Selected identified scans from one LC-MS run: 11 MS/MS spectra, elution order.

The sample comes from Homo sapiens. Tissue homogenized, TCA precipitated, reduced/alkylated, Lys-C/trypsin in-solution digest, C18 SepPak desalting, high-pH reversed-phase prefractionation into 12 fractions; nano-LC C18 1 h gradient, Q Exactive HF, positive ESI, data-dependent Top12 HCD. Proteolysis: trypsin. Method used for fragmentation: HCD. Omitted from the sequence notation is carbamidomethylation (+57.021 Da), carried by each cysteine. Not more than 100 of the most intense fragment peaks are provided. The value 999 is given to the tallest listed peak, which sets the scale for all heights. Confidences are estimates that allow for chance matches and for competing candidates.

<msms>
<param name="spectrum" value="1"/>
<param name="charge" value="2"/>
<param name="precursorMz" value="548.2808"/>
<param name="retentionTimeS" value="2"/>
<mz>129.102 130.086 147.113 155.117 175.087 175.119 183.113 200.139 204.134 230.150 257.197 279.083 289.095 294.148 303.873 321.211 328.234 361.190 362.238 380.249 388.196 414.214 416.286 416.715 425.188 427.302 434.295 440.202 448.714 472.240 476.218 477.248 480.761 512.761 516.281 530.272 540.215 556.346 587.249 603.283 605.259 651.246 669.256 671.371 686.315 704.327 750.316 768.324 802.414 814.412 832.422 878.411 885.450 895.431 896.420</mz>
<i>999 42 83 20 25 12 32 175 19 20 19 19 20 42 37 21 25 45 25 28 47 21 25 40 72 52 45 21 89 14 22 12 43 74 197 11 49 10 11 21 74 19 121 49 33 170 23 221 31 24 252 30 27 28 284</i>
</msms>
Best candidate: AKKVEDMM(ox)K - high, 99%
Calculated monoisotopic mass: 1094.5464 Da
Explained intensity: 87%
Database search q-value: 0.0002
Precursor neutral mass: 1094.547 Da
What each peak is: y1-H2O 129.102, y1-NH3 130.086, y1 147.113, b2-NH3 183.113, b2 200.139, y2-CH4SO 230.150, y2 294.148, b3 328.234, y3-CH4SO 361.190, y7-CH4SO 2+ 416.715, y3 425.188, b4 427.302, y7-NH3 2+ 440.202, y7 2+ 448.714, KVED internal 472.240, y4-CH4SO 476.218, y8-CH4SO 2+ 480.761, y8 2+ 512.761, prec-CH4SO 2+ 516.281, y4 540.215, b5 556.346, y5-CH4SO 605.259, y5-H2O 651.246, y5 669.256, b6 671.371, y6-CH4SO 704.327, y6-H2O 750.316, y6 768.324, b7 802.414, y7-CH4SO 832.422, y7-H2O 878.411, b8-CH4SO 885.450, y7 896.420

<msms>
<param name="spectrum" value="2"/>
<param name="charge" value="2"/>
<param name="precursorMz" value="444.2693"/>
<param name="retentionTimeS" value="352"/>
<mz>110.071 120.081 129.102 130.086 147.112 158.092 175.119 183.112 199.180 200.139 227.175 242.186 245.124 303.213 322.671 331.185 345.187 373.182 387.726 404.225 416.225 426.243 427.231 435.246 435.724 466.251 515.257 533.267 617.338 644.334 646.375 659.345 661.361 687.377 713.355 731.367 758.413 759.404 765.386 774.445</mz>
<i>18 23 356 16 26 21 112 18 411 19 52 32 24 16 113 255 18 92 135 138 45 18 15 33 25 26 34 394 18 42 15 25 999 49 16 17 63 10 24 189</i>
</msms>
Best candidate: IIKETQR - high, 99%
Calculated monoisotopic mass: 886.5236 Da
Explained intensity: 74%
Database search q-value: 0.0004
Precursor neutral mass: 886.524 Da
What each peak is: y1-NH3 158.092, y1 175.119, a2 199.180, b2 227.175, IK internal 242.186, y5-NH3 2+ 322.671, y5 2+ 331.185, y6 2+ 387.726, y3 404.225, y4-H2O 515.257, y4 533.267, y5-NH3 644.334, y5 661.361, y6 774.445

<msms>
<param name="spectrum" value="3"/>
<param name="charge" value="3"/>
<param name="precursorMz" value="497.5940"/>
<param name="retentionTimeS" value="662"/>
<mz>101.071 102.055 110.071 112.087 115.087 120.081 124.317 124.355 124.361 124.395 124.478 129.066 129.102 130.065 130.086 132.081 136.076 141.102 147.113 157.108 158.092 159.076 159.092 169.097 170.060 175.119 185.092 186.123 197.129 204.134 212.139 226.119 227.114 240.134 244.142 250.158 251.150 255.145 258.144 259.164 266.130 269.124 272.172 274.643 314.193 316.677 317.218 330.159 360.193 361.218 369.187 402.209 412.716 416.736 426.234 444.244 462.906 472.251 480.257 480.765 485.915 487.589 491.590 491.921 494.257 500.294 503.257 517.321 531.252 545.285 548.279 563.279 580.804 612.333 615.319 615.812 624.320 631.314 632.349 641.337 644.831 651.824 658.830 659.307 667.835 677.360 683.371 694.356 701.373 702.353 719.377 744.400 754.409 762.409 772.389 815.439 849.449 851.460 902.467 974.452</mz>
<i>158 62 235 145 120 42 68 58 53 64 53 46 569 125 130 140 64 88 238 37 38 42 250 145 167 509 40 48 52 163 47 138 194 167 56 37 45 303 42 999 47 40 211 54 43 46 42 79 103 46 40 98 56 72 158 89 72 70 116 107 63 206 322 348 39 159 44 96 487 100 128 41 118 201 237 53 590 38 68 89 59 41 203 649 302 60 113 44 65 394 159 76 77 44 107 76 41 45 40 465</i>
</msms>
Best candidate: SRSAEQISDSVRR - high, 99%
Calculated monoisotopic mass: 1489.7597 Da
Explained intensity: 55%
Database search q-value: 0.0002
Precursor neutral mass: 1489.760 Da
What each peak is: imm Q 101.071, imm E 102.055, imm R-NH3 112.087, y1-H2O 157.108, y1-NH3 158.092, SA internal 159.076, y1 175.119, b2-NH3 227.114, b2 244.142, y4-H2O 2+ 250.158, y4 2+ 259.164, b5 2+ 266.130, y2-NH3 314.193, y5 2+ 316.677, b6 2+ 330.159, y6 2+ 360.193, b4 402.209, y7 2+ 416.736, y8-NH3 2+ 472.251, y8 2+ 480.765, prec-H2O 3+ 491.590, prec-NH3 3+ 491.921, y4-NH3 500.294, a5 503.257, y4 517.321, b5 531.252, y9 2+ 545.285, y10 2+ 580.804, y5-NH3 615.319, y11-NH3 2+ 615.812, y11 2+ 624.320, a6 631.314, y5 632.349, b12 2+ 658.830, b6 659.307, y6-H2O 701.373, y6-NH3 702.353, y6 719.377, a7 744.400, b7 772.389, y7-NH3 815.439, b9 974.452

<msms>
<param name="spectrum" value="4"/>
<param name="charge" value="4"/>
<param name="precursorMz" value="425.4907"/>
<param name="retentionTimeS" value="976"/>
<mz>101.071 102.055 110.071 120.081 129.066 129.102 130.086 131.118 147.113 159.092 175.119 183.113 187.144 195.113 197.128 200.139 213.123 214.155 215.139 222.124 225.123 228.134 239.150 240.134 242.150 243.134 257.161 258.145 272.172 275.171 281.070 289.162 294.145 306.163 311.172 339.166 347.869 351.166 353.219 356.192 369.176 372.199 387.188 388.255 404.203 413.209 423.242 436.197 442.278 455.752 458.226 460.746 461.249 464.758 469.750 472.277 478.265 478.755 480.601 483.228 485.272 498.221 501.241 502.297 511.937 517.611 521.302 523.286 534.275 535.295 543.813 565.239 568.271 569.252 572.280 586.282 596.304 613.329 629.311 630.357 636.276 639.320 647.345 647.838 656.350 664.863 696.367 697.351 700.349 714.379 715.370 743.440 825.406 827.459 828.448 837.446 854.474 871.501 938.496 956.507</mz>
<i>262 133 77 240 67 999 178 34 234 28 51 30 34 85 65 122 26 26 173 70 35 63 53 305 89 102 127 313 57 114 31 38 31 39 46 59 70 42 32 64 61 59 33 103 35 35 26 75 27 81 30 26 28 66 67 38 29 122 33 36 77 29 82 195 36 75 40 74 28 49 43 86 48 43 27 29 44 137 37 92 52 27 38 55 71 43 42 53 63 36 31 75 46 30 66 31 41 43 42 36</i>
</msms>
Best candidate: LEKEEAKQIQNLQK - high, 99%
Calculated monoisotopic mass: 1697.9312 Da
Explained intensity: 55%
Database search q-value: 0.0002
Precursor neutral mass: 1697.934 Da
What each peak is: imm Q 101.071, imm E 102.055, y1-H2O 129.102, y1-NH3 130.086, y1 147.113, a2 215.139, b2-H2O 225.123, b2 243.134, y2-H2O 257.161, y2-NH3 258.145, y2 275.171, b3-H2O 353.219, IQN internal 356.192, EKE-H2O internal 369.176, EKE internal 387.188, y3 388.255, KEEA internal 458.226, b8-H2O 2+ 469.750, b8 2+ 478.755, y4-NH3 485.272, y4 502.297, b9 2+ 535.295, y5-NH3 613.329, b5 629.311, y5 630.357, b11-H2O 2+ 647.345, b11-NH3 2+ 647.838, b11 2+ 656.350, y11 2+ 664.863, b6 700.349, y6 743.440, b7 828.448, y7-NH3 854.474, y7 871.501, b8-H2O 938.496, b8 956.507

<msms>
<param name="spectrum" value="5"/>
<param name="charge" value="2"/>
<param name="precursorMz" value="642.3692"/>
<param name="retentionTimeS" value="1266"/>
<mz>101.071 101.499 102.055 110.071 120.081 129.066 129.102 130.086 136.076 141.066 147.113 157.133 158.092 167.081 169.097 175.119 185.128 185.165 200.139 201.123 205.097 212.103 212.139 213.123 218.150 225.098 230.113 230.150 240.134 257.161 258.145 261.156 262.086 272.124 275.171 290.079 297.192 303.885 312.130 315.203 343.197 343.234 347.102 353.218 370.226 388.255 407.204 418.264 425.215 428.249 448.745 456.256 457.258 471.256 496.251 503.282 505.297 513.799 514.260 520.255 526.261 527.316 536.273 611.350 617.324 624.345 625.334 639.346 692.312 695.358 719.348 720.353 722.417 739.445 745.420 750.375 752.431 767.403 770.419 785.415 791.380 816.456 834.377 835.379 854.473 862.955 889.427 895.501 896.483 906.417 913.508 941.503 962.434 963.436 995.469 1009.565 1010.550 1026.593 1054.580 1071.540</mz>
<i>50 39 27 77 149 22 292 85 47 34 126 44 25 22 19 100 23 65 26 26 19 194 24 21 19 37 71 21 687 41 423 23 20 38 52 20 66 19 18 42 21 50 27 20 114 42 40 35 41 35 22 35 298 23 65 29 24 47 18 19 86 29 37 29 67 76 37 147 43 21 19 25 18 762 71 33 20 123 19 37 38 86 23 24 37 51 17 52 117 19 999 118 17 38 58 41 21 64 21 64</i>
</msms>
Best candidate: GSLLPAKNDIQK - high, 99%
Calculated monoisotopic mass: 1282.7245 Da
Explained intensity: 53%
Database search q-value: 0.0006
Precursor neutral mass: 1282.724 Da
What each peak is: imm Q 101.071, y1-H2O 129.102, y1-NH3 130.086, y1 147.113, PA internal 169.097, AK internal 200.139, SL internal 201.123, a3 230.150, b3-H2O 240.134, y2-H2O 257.161, b3 258.145, y2 275.171, PAK internal 297.192, b4-H2O 353.218, y3 388.255, b9 2+ 448.745, y8 2+ 457.258, KNDI internal 471.256, y4 503.282, y9 2+ 513.799, PAKND internal 526.261, y5 617.324, PAKNDI internal 639.346, y6 745.420, y7 816.456, y8-H2O 895.501, b9 896.483, y8 913.508, b10 1009.565, y9 1026.593
Another precursor seems to contribute: GTAISDPPELKR (2+), giving y1 175.119, b3 230.113, b4 343.197, y6 739.445, y7 854.473, y8 941.503

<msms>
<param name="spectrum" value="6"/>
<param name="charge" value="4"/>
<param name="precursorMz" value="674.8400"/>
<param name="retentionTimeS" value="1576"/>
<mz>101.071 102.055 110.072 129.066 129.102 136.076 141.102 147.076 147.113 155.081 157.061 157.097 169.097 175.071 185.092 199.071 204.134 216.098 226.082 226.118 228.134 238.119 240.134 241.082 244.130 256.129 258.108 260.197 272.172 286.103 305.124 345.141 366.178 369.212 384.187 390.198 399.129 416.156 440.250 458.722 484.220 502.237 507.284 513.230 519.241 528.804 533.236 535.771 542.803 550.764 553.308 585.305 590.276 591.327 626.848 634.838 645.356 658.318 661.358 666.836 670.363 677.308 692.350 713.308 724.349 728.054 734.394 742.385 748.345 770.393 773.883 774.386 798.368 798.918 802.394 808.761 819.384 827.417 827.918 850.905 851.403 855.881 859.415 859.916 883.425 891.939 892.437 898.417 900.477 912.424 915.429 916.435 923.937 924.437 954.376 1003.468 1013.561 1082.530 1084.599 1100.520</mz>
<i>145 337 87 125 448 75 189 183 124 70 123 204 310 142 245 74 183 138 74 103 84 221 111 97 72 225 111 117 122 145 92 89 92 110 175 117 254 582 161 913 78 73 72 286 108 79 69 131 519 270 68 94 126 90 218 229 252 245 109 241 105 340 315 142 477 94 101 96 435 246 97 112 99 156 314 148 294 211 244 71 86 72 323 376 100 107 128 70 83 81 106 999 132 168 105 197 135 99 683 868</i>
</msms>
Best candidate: DKSSKVPSALAPASQEPSPAASAEADGK - high, 99%
Calculated monoisotopic mass: 2695.3301 Da
Explained intensity: 60%
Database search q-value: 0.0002
Precursor neutral mass: 2695.331 Da
What each peak is: imm Q 101.071, imm E 102.055, y1-H2O 129.102, AP-CO internal 141.102, SS-CO internal 147.076, y1 147.113, SS-H2O internal 157.061, PS-CO internal 157.097, AP internal 169.097, SS internal 175.071, PS internal 185.092, y2 204.134, SQ internal 216.098, b2-H2O 226.118, PSA-H2O internal 238.119, APA internal 240.134, b2 244.130, PSA internal 256.129, QE internal 258.108, SQE internal 345.141, PSAL internal 369.212, PASQ internal 384.187, y4 390.198, PSALA internal 440.250, y10 2+ 458.722, y11 2+ 502.237, b10 2+ 507.284, PASQE internal 513.230, y5 519.241, b11 2+ 542.803, y12 2+ 550.764, y6 590.276, b12 2+ 591.327, b13 2+ 626.848, b6 645.356, b14-H2O 2+ 661.358, b14 2+ 670.363, y7 677.308, b15 2+ 734.394, y8 748.345, y17-NH3 2+ 798.368, b16 2+ 798.918, y9 819.384, y10-H2O 898.417, b9 900.477, y10 916.435, y11 1003.468, b10 1013.561, b11 1084.599, y12 1100.520

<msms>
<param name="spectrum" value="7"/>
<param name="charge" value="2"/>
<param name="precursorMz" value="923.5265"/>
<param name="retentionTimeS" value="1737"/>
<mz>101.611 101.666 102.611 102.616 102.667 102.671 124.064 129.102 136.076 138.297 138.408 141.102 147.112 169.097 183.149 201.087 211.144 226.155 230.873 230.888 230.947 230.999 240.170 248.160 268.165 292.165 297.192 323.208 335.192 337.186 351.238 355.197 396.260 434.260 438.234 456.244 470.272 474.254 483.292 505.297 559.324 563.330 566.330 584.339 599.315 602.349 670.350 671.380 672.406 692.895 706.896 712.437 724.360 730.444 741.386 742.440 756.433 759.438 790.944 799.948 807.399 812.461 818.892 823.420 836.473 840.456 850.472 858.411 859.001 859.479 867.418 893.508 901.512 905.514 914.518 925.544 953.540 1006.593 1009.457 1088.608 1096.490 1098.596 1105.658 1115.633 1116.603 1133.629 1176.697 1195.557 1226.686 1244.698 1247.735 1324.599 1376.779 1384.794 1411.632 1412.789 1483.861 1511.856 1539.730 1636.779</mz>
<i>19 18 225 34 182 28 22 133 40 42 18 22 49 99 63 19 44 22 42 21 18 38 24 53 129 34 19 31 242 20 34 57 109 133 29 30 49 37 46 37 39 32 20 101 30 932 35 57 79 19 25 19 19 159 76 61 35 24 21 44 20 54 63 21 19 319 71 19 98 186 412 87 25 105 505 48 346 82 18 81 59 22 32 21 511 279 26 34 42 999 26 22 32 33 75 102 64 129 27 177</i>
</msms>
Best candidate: EALREAAVLYKPAVSTK - high, 99%
Calculated monoisotopic mass: 1845.0360 Da
Explained intensity: 69%
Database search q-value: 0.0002
Precursor neutral mass: 1845.038 Da
What each peak is: y1-H2O 129.102, imm Y 136.076, PA-CO internal 141.102, y1 147.112, PA internal 169.097, b2 201.087, KP internal 226.155, y2 248.160, PAV internal 268.165, YK internal 292.165, KPA internal 297.192, y3 335.192, PAVS internal 355.197, KPAV internal 396.260, y4 434.260, PAVST internal 456.244, b4 470.272, y5 505.297, y6-H2O 584.339, b5 599.315, y6 602.349, b6 670.350, b12 2+ 671.380, b13 2+ 706.896, y7-H2O 712.437, b7-NH3 724.360, y7 730.444, b7 741.386, b14 2+ 756.433, b15-H2O 2+ 790.944, b15 2+ 799.948, a8 812.461, b8 840.456, b16 2+ 850.472, y16 2+ 859.001, y8 893.508, prec-H2O 2+ 914.518, a9 925.544, b9 953.540, y9 1006.593, a10 1088.608, b10-H2O 1098.596, y10 1105.658, b10 1116.603, y11 1176.697, b11-H2O 1226.686, b11 1244.698, y12 1247.735, y13 1376.779, a13 1384.794, b13 1412.789, a14 1483.861, b14 1511.856

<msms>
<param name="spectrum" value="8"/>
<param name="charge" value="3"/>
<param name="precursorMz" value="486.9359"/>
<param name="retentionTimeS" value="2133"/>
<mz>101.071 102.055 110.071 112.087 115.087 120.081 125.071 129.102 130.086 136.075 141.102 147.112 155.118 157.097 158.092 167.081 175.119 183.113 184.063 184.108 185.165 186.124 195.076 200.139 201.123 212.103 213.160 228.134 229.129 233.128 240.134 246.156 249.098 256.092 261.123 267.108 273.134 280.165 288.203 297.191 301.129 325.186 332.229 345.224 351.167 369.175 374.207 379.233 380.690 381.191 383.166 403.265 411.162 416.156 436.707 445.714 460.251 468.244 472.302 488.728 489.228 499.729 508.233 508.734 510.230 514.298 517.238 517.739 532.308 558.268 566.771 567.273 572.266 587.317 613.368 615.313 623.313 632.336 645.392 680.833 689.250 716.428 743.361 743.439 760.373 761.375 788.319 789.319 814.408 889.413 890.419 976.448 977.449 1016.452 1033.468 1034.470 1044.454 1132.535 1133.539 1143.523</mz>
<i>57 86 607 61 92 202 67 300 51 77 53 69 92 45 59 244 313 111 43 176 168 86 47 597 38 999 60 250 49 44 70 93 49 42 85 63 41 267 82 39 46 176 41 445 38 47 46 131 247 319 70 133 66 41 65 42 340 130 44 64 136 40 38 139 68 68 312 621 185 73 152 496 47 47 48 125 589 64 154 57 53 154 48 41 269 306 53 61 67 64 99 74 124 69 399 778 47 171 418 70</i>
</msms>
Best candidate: (pyro)-QKEVFQALEAGKK - fairly high, 90%
Calculated monoisotopic mass: 1457.7878 Da
Explained intensity: 13%
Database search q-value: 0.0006
Precursor neutral mass: 1457.786 Da
What each peak is: imm Q 101.071, imm E 102.055, imm F 120.081, y1-H2O 129.102, y1-NH3 130.086, y1 147.112, b2 240.134, y3 332.229, b3-H2O 351.167, b3 369.175, y4 403.265, b4 468.244, y5-H2O 514.298, y5 532.308, a5 587.317, b5 615.313, y6 645.392, y7 716.428, b7 814.408

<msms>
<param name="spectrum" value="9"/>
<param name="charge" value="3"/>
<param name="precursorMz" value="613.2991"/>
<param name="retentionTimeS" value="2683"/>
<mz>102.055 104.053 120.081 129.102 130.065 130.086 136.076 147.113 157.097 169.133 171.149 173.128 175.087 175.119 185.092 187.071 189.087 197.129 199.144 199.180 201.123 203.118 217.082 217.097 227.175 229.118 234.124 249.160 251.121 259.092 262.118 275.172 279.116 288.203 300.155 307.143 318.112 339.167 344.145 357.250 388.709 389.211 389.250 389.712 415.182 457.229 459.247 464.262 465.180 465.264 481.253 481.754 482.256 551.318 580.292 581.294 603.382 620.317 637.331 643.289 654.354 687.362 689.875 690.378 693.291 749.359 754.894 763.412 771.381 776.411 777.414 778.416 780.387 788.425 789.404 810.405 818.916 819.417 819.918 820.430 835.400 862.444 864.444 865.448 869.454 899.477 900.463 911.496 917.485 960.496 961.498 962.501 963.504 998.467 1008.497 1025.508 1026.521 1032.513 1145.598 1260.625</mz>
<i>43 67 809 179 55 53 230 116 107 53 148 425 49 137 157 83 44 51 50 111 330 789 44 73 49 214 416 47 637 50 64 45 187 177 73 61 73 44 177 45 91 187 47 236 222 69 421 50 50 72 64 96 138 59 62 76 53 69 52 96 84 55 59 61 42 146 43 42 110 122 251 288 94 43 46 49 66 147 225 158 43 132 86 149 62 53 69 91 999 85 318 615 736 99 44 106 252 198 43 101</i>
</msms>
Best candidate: FMADIDLDPGCTLNKK - high, 99%
Calculated monoisotopic mass: 1836.8750 Da
Explained intensity: 35%
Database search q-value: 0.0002
Precursor neutral mass: 1836.875 Da
What each peak is: imm M 104.053, imm F 120.081, y1-H2O 129.102, y1-NH3 130.086, y1 147.113, a2 251.121, b2 279.116, ADI internal 300.155, MAD internal 318.112, DID internal 344.145, y3 389.250, ADID internal 415.182, DIDL internal 457.229, y8 2+ 459.247, b4 465.180, y5 603.382, PGCTLN internal 643.289, y12 2+ 687.362, b6 693.291, y6 763.412, y14-H2O 2+ 771.381, y14 2+ 780.387, y7 820.430, y8-H2O 899.477, y8-NH3 900.463, y8 917.485, y9 1032.513, y10 1145.598, y11 1260.625

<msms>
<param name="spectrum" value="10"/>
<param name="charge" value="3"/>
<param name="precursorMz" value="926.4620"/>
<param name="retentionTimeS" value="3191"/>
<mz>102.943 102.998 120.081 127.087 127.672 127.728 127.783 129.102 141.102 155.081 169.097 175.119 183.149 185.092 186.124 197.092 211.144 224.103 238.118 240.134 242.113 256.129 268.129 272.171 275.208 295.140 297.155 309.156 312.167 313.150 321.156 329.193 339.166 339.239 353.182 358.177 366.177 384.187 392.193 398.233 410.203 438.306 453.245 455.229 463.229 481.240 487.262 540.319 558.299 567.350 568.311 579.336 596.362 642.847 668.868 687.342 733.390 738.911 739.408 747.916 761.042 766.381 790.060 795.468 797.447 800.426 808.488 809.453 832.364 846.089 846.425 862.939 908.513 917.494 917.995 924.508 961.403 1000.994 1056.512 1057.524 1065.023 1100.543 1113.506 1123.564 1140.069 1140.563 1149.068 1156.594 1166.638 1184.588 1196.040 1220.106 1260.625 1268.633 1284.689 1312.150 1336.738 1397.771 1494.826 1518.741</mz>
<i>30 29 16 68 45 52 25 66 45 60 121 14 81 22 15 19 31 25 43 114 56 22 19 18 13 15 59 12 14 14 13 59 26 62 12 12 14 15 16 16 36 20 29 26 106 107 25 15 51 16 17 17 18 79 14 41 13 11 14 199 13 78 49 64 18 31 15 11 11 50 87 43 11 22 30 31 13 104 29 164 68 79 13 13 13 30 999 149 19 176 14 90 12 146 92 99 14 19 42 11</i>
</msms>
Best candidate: GPSPAAPAQFECVEVALEEGAAPARPR - high, 99%
Calculated monoisotopic mass: 2776.3603 Da
Explained intensity: 60%
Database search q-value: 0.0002
Precursor neutral mass: 2776.364 Da
What each peak is: imm F 120.081, a2 127.087, PA-CO internal 141.102, b2 155.081, PA internal 169.097, y1 175.119, PS internal 185.092, b3-H2O 224.103, SPA-H2O internal 238.118, PAA internal 240.134, b3 242.113, SPA internal 256.129, y2 272.171, PAQ internal 297.155, b4-H2O 321.156, b4 339.166, PSPA internal 353.182, b5-H2O 392.193, y8 2+ 398.233, b5 410.203, a6 453.245, b6-H2O 463.229, b6 481.240, y5-NH3 579.336, y5 596.362, y13 2+ 668.868, y14 2+ 733.390, y24 3+ 846.089, y24 3+ 13C 846.425, y16 2+ 862.939, y9 924.508, y18 2+ 1000.994, y19-NH3 2+ 1056.512, y19 2+ 1065.023, y20 2+ 1100.543, y21-H2O 2+ 1140.069, y21-NH3 2+ 1140.563, y21 2+ 1149.068, y22 2+ 1184.588, y23 2+ 1220.106, y24 2+ 1268.633, y25 2+ 1312.150, y13 1336.738

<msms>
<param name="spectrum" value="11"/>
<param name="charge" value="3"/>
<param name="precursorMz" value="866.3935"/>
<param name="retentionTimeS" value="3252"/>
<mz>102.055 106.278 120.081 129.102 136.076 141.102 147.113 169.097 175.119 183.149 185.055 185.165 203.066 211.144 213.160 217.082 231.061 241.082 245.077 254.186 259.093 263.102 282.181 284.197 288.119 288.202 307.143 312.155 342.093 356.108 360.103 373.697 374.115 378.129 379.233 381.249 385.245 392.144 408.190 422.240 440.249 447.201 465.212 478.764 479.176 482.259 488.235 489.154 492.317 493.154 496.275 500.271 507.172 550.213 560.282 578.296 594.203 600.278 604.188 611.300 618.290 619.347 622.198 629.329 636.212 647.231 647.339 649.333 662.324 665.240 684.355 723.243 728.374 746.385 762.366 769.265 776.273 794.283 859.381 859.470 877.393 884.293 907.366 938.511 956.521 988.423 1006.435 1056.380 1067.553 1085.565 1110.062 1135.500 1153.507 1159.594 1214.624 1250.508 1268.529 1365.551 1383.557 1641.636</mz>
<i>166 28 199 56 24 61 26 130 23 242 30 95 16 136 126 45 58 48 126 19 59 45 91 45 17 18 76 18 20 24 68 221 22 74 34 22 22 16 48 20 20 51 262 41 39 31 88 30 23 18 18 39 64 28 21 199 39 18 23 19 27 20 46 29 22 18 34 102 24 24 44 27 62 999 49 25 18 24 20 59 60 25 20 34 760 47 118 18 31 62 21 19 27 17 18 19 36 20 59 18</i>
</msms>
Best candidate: VLATDFDDEFDDEEPLPAIGTCK - high, 99%
Calculated monoisotopic mass: 2596.1527 Da
Explained intensity: 86%
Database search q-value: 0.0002
Precursor neutral mass: 2596.159 Da
What each peak is: imm E 102.055, imm F 120.081, y1-H2O 129.102, PA-CO internal 141.102, y1 147.113, PA internal 169.097, PL-CO internal 183.149, a2 185.165, DD-CO internal 203.066, PL internal 211.144, b2 213.160, TD internal 217.082, DD internal 231.061, EE-H2O internal 241.082, DE internal 245.077, EE internal 259.093, DF internal 263.102, LPA internal 282.181, b3 284.197, ATD internal 288.119, y2 307.143, DDE-H2O internal 342.093, DDE internal 360.103, y7 2+ 373.697, DFD internal 378.129, PLPA internal 379.233, b4 385.245, DEF internal 392.144, y3 408.190, PAIGT internal 440.249, y4-H2O 447.201, y4 465.212, y9 2+ 478.764, TDFD internal 479.176, b5-H2O 482.259, PLPAI internal 492.317, DFDD internal 493.154, b5 500.271, FDDE internal 507.172, y5-H2O 560.282, y5 578.296, PAIGTC internal 600.278, a6 619.347, b6-H2O 629.329, b6 647.339, y6 649.333, y7-H2O 728.374, y7 746.385, b7 762.366, b8-H2O 859.381, y8 859.470, b8 877.393, y9-H2O 938.511, y9 956.521, b9-H2O 988.423, b9 1006.435, y10-H2O 1067.553, y10 1085.565, b10-H2O 1135.500, b10 1153.507, b11 1268.529, b12-H2O 1365.551, b12 1383.557, b14 1641.636